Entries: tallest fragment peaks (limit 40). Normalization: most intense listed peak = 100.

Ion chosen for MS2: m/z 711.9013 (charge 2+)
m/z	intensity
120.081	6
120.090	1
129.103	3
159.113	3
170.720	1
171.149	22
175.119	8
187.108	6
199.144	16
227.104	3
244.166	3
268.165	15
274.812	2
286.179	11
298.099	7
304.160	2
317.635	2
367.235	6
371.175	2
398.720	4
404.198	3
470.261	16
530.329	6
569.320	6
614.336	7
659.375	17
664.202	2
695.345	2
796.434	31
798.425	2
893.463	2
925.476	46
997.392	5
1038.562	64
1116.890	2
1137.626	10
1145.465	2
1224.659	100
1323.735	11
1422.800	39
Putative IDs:
* VVSVLEHELIER	0.99
Formula: C63H107N17O20 | Theoretical neutral mass: 1421.7878 Da | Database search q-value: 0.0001 | Source protein: Cullin-3 isoform X1 (LOC113501076, A0A7E5WCJ2) | Location: 260-271 | Taxon: Trichoplusia ni
Ions assigned: 1224.659 (y10); 1038.562 (y8); 925.476 (y7); 1422.800 (precursor); 796.434 (y6); 171.149 (a2); 659.375 (y5); 199.144 (b2); 268.165 (b3-H2O); 1323.735 (y11); 286.179 (b3); 1137.626 (y9); 175.119 (y1); 569.320 (y9²⁺); 367.235 (b4-H2O); 530.329 (y4); 187.108 (internal VS); 398.720 (y6²⁺); 159.113 (internal VS-CO); 893.463 (b8); 304.160 (y2)

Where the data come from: The study's record names Spodoptera frugiperda and Trichoplusia ni. Recorded for this sample: strain: High Five; material: cells; extract: tryptic peptides, high pH reversed-phase prefractionated; method: MaxQuant Andromeda peak list, HCD FTMS. Proteolysis: trypsin. These are deconvoluted peaks, so an ion of higher charge, the precursor included, can appear at its 1+ m/z.